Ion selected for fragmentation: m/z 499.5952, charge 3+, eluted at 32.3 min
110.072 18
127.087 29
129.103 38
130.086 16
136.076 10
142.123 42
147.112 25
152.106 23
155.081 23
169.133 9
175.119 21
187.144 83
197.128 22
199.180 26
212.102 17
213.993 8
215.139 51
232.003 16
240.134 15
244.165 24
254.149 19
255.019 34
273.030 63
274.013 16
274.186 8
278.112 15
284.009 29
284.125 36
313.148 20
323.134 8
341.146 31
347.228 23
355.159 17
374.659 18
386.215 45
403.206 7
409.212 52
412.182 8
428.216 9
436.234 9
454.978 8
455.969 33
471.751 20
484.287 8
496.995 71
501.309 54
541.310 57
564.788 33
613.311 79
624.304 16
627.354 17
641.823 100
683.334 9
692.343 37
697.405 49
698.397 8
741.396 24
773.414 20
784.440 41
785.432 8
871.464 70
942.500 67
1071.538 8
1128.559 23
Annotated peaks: 147.11 [y1 +K] | 347.23 [y3 +SL] | 484.29 [y4 +H] | 541.31 [y5 +G] | 697.41 [y7 +GV] | 784.44 [y8 +S] | 871.46 [y9 +S] | 436.23 [y9^2] | 942.50 [y10 +A] | 471.75 [y10^2] | 1071.54 [y11 +E] | 1128.56 [y12 +G] | 564.79 [y12^2] | 613.31 [y13^2 +P] | 409.21 [y13^3] | 641.82 [y14^2 +G] | 428.22 [y14^3] | 692.34 [y15^2 +T] | 215.14 [b2 +LT] | 129.10 [y1-H2O] | 130.09 [y1-NH3] | 683.33 [y15-H2O^2] | 197.13 [b2-H2O] | 254.15 [b3-H2O] | 187.14 [a2] | 244.17 [a3] | 127.09 [GP-CO internal] | 155.08 [GP internal] | 212.10 [GPG internal] | 284.13 [PGE internal] | 313.15 [TGPG internal] | 341.15 [GPGE internal] | 355.16 [PGEA internal] | 110.07 [Imm-H]
ID: LTGPGEASSGVGHSLK (0.99)
PTMs: none; Chemical formula: C63H105N19O23; Mass error: +0.5 ppm; Bond coverage: 13 of 15; Protein match: Uncharacterized protein C8orf34 (C8orf34, Q49A92); Residues: 465-480; Species: Homo sapiens

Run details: Sample source (organism): Homo sapiens. enzyme=trypsin. Fragmentation = HCD.